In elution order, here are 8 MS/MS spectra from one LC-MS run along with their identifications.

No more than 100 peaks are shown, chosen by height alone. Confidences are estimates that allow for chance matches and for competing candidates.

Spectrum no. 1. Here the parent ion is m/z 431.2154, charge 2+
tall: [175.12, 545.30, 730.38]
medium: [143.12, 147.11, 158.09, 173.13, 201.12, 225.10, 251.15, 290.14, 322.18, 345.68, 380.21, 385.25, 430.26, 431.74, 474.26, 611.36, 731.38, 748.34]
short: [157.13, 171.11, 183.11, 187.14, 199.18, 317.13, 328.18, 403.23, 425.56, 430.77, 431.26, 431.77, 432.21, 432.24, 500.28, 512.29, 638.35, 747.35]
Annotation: 175.12 [y1 +R]; 290.14 [y2 +D]; 403.23 [y3 +L]; 474.26 [y4 +A]; 545.30 [y5 +A]; 730.38 [y7 +GQ]; 317.13 [b3 +MGQ]; 158.09 [y1-NH3]; 328.18 [y6-H2O++]
Peptide matches:
1. MGQAALDR (confident)
Modified residues: none; Bonds covered: 6 of 7; Stretches of unproven order: G2-Q3

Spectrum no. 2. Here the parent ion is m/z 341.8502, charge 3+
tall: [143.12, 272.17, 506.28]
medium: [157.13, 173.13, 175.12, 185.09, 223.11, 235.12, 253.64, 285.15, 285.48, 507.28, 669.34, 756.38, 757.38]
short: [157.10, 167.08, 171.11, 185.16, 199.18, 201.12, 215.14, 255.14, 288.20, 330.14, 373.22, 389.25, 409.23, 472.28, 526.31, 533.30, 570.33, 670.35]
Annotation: 175.12 [y1 +R]; 272.17 [y2 +P]; 409.23 [y3 +H]; 506.28 [y4 +P]; 253.64 [y4++]; 669.34 [y5 +Y]; 756.38 [y6 +S]; 285.15 [y7+++ +P]; 171.11 [b2 +GL]; 255.14 [y2-NH3]; 143.12 [a2]; 157.10 [internal-PS-CO]; 167.08 [internal-PS-H2O]; 185.09 [internal-PS]; 235.12 [internal-PH]; 285.48 [y7+++ isotope]; 507.28 [y4 isotope]; 670.35 [y5 isotope]; 757.38 [y6 isotope]
Peptide matches:
1. GLPSYPHPR (confident)
Modified residues: none; Bonds covered: 7 of 8; Stretches of unproven order: G1-L2

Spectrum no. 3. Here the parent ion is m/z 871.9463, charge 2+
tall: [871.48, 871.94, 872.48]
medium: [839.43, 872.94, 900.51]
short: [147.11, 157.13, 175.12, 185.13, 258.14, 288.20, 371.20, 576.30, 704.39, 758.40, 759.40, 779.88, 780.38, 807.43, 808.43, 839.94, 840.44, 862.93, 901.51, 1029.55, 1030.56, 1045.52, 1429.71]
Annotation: 147.11 [y1 +K]; 576.30 [y5]; 704.39 [y6 +K]; 900.51 [y8 +PV]; 1029.55 [y9 +E]; 1429.71 [y13]; 779.88 [y14++ +E]; 185.13 [b2 +AL]; 258.14 [y2-H2O]; 157.13 [a2]; 862.93 [p-H2O++]; 871.94 [p++]; 780.38 [y14++ isotope]; 901.51 [y8 isotope]; 1030.56 [y9 isotope]
Peptide matches:
1. ALEGDDIEPVKTAQEK (fairly confident)
Modified residues: none; Bonds covered: 7 of 15; Stretches of unproven order: A1-L2, G4-I7, P9-V10, T12-E15

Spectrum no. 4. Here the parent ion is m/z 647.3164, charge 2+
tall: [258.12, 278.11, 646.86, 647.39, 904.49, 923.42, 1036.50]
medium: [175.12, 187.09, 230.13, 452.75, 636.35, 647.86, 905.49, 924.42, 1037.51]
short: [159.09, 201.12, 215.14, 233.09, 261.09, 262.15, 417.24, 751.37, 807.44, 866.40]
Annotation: 175.12 [y1 +R]; 636.35 [y5]; 751.37 [y6 +D]; 866.40 [y7 +D]; 923.42 [y8 +G]; 1036.50 [y9 +L]; 258.12 [b2 +AW]; 230.13 [a2]; 159.09 [immonium W]; 924.42 [y8 isotope]; 1037.51 [y9 isotope]
Peptide matches:
1. AWLGDDYAQVR (confident)
Modified residues: none; Bonds covered: 6 of 10; Stretches of unproven order: A1-W2, Y7-V10

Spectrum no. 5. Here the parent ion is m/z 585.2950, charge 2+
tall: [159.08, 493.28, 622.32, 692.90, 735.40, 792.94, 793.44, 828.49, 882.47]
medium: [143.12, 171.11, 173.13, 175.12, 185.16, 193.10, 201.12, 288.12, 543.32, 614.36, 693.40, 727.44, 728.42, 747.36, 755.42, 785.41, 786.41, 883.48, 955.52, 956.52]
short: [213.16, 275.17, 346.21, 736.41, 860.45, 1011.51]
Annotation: 275.17 [y2 +QK]; 346.21 [y3 +A]; 493.28 [y4 +F]; 622.32 [y5 +E]; 735.40 [y6 +I]; 882.47 [y7 +F]; 1011.51 [y8 +E]; 159.08 [b2 +SA]; 288.12 [b3 +E]; 736.41 [y6 isotope]; 883.48 [y7 isotope]
Peptide matches:
1. SAEFIEFAQK (confident)
Modified residues: none; Bonds covered: 7 of 9; Stretches of unproven order: S1-A2, Q9-K10
Likely co-fragmented peptide: AASLTLASIPAR (2+), giving 175.12 [y1]; 543.32 [y5]; 614.36 [y6]; 727.44 [y7]; 828.49 [y8]

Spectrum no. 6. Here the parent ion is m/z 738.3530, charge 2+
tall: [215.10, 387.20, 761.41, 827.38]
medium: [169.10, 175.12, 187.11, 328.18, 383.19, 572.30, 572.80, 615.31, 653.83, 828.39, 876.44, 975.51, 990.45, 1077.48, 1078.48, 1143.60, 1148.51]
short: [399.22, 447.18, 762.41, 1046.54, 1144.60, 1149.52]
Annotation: 175.12 [y1 +R]; 387.20 [y3 +PD]; 615.31 [y5 +LD]; 827.38 [y7 +PD]; 990.45 [y8 +Y]; 1077.48 [y9 +S]; 1148.51 [y10 +A]; 215.10 [b2 +DV]; 328.18 [b3 +L]; 399.22 [b4 +A]; 187.11 [a2]; 828.39 [y7 isotope]; 1078.48 [y9 isotope]; 1149.52 [y10 isotope]
Peptide matches:
1. DVLASYPDLDPDR (confident)
Modified residues: none; Bonds covered: 8 of 12; Stretches of unproven order: D1-V2, P7-D8, L9-D10, P11-D12

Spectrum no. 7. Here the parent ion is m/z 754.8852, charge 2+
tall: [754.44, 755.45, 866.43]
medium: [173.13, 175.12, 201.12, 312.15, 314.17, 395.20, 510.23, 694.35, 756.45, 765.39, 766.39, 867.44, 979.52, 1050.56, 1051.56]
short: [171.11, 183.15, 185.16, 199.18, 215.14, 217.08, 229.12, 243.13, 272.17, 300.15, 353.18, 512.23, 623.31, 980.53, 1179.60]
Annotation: 175.12 [y1 +R]; 395.20 [y3 +GY]; 510.23 [y4 +D]; 623.31 [y5 +L]; 694.35 [y6 +A]; 765.39 [y7 +A]; 866.43 [y8 +T]; 979.52 [y9 +L]; 1050.56 [y10 +A]; 1179.60 [y11 +E]; 217.08 [b2 +ES]; 312.15 [b3-H2O]; 512.23 [b5-H2O]; 173.13 [internal-SL-CO]; 201.12 [internal-SL]; 215.14 [internal-LT]; 229.12 [internal-LD]; 243.13 [internal-LE]; 300.15 [internal-ALD]; 314.17 [internal-LEA]; 766.39 [y7 isotope]; 867.44 [y8 isotope]; 980.53 [y9 isotope]; 1051.56 [y10 isotope]
Peptide matches:
1. ESLEALTAALDGYR (confident)
Modified residues: none; Bonds covered: 11 of 13; Stretches of unproven order: E1-S2, G12-Y13

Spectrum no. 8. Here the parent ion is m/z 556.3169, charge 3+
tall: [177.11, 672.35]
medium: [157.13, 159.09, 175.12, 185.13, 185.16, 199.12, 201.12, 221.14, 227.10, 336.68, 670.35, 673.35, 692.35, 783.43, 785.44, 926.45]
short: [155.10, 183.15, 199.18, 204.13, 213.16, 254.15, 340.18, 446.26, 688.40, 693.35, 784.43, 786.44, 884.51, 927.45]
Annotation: 204.13 [y2 +GK]; 446.26 [y4 +LE]; 672.35 [y6 +PE]; 336.68 [y6++]; 785.44 [y7 +L]; 884.51 [y8 +V]; 670.35 [b8]; 783.43 [b9 +L]; 157.13 [internal-AL-CO]; 185.13 [internal-AL]; 185.16 [internal-LV-CO]; 213.16 [internal-LV]; 227.10 [internal-PE]; 340.18 [internal-LPE]; 673.35 [y6 isotope]; 784.43 [b9 isotope]; 786.44 [y7 isotope]
Peptide matches:
1. TGAAQAVALVLPELEGK (fairly confident)
Modified residues: none; Bonds covered: 6 of 16; Stretches of unproven order: T1-A8, P12-E13, L14-E15, G16-K17

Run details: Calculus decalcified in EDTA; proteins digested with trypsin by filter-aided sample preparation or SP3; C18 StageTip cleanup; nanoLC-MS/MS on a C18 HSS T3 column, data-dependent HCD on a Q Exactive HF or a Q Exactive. Recorded for this sample: organism: Homo sapiens; material: dental calculus (ancient). The proteins were cleaved with trypsin. MS instrument: Q Exactive HF.